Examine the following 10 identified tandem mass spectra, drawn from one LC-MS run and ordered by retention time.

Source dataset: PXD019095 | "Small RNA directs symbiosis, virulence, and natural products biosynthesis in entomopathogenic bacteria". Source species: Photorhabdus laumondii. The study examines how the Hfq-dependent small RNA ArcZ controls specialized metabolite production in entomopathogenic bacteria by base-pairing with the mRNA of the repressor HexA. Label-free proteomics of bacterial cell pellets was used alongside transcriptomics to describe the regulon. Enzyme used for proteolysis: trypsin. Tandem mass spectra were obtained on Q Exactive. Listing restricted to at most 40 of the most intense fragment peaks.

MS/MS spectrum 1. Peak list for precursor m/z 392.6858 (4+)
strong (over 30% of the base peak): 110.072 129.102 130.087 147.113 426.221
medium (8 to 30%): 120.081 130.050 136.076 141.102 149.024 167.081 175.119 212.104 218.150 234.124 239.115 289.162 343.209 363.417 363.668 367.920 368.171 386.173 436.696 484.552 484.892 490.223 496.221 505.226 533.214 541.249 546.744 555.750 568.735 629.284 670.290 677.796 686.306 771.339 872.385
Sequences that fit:
#1 VPNFTHTTEDHNR: firm
Mods: none
Formula: C66H98N22O23
Error: -2.2 ppm
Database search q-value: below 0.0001
Fragment assignments: H immonium 110.07, F immonium 120.08, y1 175.12, internal-PN 212.10, internal-TH 239.12, y2 289.16, y12 4+ 367.92, y12 4+ 13C 368.17, y6 2+ 386.17, y3 426.22, y7 2+ 436.70, y12 3+ 490.22, y8-H2O 2+ 496.22, y8 2+ 505.23, y4 541.25, y9-H2O 2+ 546.74, y9 2+ 555.75, y10 2+ 629.28, y5 670.29, y11-NH3 2+ 677.80, y11 2+ 686.31, y6 771.34, y7 872.39

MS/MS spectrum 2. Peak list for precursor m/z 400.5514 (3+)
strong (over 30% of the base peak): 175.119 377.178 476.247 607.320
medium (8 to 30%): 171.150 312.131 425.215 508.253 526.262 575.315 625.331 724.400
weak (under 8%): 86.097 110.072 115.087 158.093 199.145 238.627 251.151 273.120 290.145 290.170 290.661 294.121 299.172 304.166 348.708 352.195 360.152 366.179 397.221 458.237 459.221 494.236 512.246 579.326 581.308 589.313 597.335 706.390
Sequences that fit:
#1 SSHITVVVSDR: firm
Mods: none
Formula: C50H86N16O18
Error: +1.5 ppm
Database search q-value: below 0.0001
Fragment assignments: L/I immonium 86.10, H immonium 110.07, y1-NH3 158.09, internal-VV-CO 171.15, y1 175.12, internal-VV 199.15, y4 2+ 238.63, internal-HI 251.15, y2-NH3 273.12, y2 290.15, b3-H2O 294.12, b6-H2O 2+ 304.17, b3 312.13, internal-HIT 352.20, y3-NH3 360.15, y3 377.18, a4 397.22, b4 425.22, y4-H2O 458.24, y4-NH3 459.22, y4 476.25, b5-H2O 508.25, b5 526.26, y5 575.32, a6 597.34, b6-H2O 607.32, b6 625.33, b7-H2O 706.39, b7 724.40

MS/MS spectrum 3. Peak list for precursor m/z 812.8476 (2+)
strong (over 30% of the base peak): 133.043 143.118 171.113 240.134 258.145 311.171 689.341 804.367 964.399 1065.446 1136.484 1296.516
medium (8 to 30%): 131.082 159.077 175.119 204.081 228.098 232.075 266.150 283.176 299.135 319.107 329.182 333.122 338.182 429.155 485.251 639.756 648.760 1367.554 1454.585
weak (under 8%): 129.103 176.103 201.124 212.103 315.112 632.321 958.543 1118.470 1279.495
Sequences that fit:
#1 GISAC[Carbamidomethyl]ATC[Carbamidomethyl]DGFFYR: firm
Mods: carbamidomethylation on C5 and carbamidomethylation on C8
Formula: C70H101N19O22S2
Error: -0.2 ppm
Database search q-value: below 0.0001
Fragment assignments: internal-SA-CO 131.08, C(cam) immonium 133.04, a2 143.12, internal-SA 159.08, b2 171.11, y1 175.12, internal-IS 201.12, internal-AC[Carbamidomethyl]-CO 204.08, internal-AC[Carbamidomethyl] 232.08, b3-H2O 240.13, b3 258.15, b4-H2O 311.17, internal-C[Carbamidomethyl]AT-H2O 315.11, internal-SAC[Carbamidomethyl] 319.11, b4 329.18, internal-C[Carbamidomethyl]AT 333.12, y2 338.18, y3 485.25, y4 632.32, y10-H2O 2+ 639.76, y10 2+ 648.76, y5 689.34, y6 804.37, y7 964.40, y8 1065.45, y9-H2O 1118.47, y9 1136.48, y10-NH3 1279.50, y10 1296.52, y11 1367.55, y12 1454.59

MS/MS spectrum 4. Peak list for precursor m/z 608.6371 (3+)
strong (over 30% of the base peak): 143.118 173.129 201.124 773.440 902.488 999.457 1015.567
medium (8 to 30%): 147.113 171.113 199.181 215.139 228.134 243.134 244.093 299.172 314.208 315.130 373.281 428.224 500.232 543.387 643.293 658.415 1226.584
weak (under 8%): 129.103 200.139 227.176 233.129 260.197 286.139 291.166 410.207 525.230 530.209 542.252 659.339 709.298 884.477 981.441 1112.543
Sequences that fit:
#1 GIDGAALNIPDDMLHSGK: good
Mods: none
Formula: C77H126N22O27S
Error: +0.6 ppm
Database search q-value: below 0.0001
Fragment assignments: y1-H2O 129.10, a2 143.12, y1 147.11, b2 171.11, internal-DGA 244.09, b3 286.14, y3 291.17, internal-ALN 299.17, internal-DGAA 315.13, y4 428.22, y9 2+ 500.23, internal-PDDMLH 709.30, y9-H2O 981.44, y9 999.46, y10 1112.54, y11 1226.58

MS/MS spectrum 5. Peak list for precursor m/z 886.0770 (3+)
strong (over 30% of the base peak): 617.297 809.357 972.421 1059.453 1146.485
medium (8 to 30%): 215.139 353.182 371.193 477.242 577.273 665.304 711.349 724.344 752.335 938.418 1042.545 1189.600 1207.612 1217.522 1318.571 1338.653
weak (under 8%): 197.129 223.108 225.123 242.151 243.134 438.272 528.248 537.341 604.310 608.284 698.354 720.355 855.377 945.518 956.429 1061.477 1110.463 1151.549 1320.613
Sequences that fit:
#1 EIQIPHQVDFMTASSYGSGMNSTR: firm
Mods: none
Formula: C112H174N32O39S2
Error: +1.3 ppm
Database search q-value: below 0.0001
Fragment assignments: a2 215.14, b2-H2O 225.12, internal-IQ 242.15, b2 243.13, b3-H2O 353.18, b3 371.19, y4 477.24, internal-PHQVD 577.27, b10 2+ 604.31, y5 608.28, y6 665.30, b12-H2O 2+ 711.35, b12 2+ 720.36, internal-PHQVDF 724.34, y7 752.34, y8 809.36, b8 945.52, y9 972.42, y10 1059.45, y11 1146.49, b10-H2O 1189.60, b10 1207.61, y12 1217.52, y13 1318.57, b11 1338.65

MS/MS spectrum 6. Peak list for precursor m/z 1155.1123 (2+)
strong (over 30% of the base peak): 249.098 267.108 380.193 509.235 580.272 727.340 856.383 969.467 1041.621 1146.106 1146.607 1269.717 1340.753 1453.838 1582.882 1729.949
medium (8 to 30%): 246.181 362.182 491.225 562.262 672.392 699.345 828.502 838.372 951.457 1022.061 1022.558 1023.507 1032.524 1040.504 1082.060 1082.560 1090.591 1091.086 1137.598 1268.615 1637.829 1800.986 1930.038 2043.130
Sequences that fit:
#1 EHLEAFELALDNVRPTVEVK: firm
Mods: none
Formula: C103H165N27O33
Error: +1.6 ppm
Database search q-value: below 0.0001
Fragment assignments: y2 246.18, b2-H2O 249.10, b2 267.11, b3-H2O 362.18, b3 380.19, b4-H2O 491.23, b4 509.24, b5-H2O 562.26, b5 580.27, y6 672.39, a6 699.35, b6 727.34, y7 828.50, b7-H2O 838.37, b7 856.38, b8-H2O 951.46, b8 969.47, y18 2+ 1022.06, y18 2+ 13C 1022.56, b18 2+ 1032.52, b9 1040.50, b19 2+ 1082.06, b19 2+ 13C 1082.56, y19 2+ 1090.59, y19 2+ 13C 1091.09, parent-H2O 2+ 1146.11, parent-NH3 2+ 1146.61, b11 1268.62, y11 1269.72, y12 1340.75, y13 1453.84, y14 1582.88, b14 1637.83, y15 1729.95, y16 1800.99, y17 1930.04, y18 2043.13

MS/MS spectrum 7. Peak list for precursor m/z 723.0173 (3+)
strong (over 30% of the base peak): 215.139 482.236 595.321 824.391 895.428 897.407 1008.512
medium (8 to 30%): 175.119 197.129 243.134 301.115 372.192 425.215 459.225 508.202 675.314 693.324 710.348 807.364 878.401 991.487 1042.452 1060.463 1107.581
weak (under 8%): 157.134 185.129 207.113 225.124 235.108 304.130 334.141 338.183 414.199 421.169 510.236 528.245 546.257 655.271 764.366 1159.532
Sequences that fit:
#1 ELFSSFADYVLANDLGSYR: firm
Mods: none
Formula: C99H143N23O32
Error: +1.4 ppm
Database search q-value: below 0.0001
Fragment assignments: internal-LA-CO 157.13, y1 175.12, internal-LA 185.13, internal-FS-CO 207.11, a2 215.14, b2-H2O 225.12, internal-FS 235.11, b2 243.13, internal-AND 301.12, internal-FAD 334.14, y2 338.18, b3-H2O 372.19, internal-LAND 414.20, internal-SFAD 421.17, y3 425.22, b4-H2O 459.23, y4 482.24, b5-H2O 546.26, y5 595.32, y6 710.35, b7-H2O 764.37, y7-NH3 807.36, y7 824.39, y8-NH3 878.40, y8 895.43, b8 897.41, y9-NH3 991.49, y9 1008.51, b9-H2O 1042.45, b9 1060.46, y10 1107.58, b10 1159.53

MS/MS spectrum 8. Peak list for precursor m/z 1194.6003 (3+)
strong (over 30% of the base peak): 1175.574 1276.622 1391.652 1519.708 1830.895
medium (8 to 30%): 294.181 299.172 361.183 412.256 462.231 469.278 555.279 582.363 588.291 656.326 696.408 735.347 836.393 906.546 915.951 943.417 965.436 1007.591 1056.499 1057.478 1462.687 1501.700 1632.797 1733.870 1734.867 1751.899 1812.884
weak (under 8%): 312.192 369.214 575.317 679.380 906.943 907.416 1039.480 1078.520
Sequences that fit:
#1 AVQLGINPLTWTNDDLPTLGADTPLETC[Carbamidomethyl]LTEGR: firm
Mods: carbamidomethylation on C28
Formula: C155H249N41O54S
Error: +2.0 ppm
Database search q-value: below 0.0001
Fragment assignments: internal-PLT-H2O 294.18, b3 299.17, internal-PLT 312.19, y3 361.18, internal-PTLG 369.21, b4 412.26, y4 462.23, b5 469.28, internal-PTLGAD 555.28, y5 575.32, b6 582.36, y10 2+ 588.29, b7-NH3 679.38, b7 696.41, y6 735.35, y7 836.39, b9 906.55, y17-H2O 2+ 906.94, y17 2+ 915.95, y8 965.44, b10 1007.59, y9 1078.52, y10 1175.57, y11 1276.62, y12 1391.65, y13 1462.69, y14-H2O 1501.70, y14 1519.71, y15 1632.80, b16-NH3 1734.87, b16 1751.90, y17-H2O 1812.88, y17 1830.90

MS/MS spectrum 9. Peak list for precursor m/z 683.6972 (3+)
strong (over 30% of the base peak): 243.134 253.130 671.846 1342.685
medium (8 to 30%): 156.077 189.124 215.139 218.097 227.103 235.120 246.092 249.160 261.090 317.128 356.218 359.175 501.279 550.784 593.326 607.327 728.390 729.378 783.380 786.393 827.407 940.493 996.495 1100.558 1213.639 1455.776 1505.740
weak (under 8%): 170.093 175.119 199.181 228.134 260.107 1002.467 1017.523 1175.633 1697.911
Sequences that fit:
#1 IEIPEVLRPYMGGLEYIG: good
Mods: none
Formula: C95H149N21O27S
Error: +2.2 ppm
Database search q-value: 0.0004
Fragment assignments: y2 189.12, a2 215.14, internal-GGL 228.13, b2 243.13, internal-MGG 246.09, b3 356.22, internal-MGGL 359.18, b13 2+ 728.39, y9 1002.47, b13 1455.78, b15 1697.91

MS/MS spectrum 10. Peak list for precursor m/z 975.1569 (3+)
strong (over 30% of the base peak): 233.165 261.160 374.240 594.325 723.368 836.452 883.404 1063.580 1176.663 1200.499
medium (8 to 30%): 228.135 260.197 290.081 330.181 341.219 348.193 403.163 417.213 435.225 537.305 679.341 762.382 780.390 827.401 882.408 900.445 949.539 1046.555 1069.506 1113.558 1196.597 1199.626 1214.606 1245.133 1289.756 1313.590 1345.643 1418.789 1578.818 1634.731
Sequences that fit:
#1 FISSPPPSSGGVTMC[Carbamidomethyl]EILNILEGYNLK: firm
Mods: carbamidomethylation on C15
Formula: C130H207N31O41S2
Error: -0.6 ppm
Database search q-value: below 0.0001
Fragment assignments: internal-LN 228.14, a2 233.17, y2 260.20, b2 261.16, internal-C[Carbamidomethyl]E 290.08, b3-H2O 330.18, internal-ILN 341.22, b3 348.19, y3 374.24, internal-C[Carbamidomethyl]EI 403.16, b4-H2O 417.21, b4 435.23, y4 537.31, y5 594.33, y6 723.37, y7 836.45, b9 900.45, y8 949.54, y9-NH3 1046.56, y9 1063.58, b12 1113.56, y10 1176.66, y22 2+ 1196.60, b13 1214.61, y23 2+ 1245.13, y11 1289.76, b14 1345.64, y12 1418.79, y13 1578.82, b16 1634.73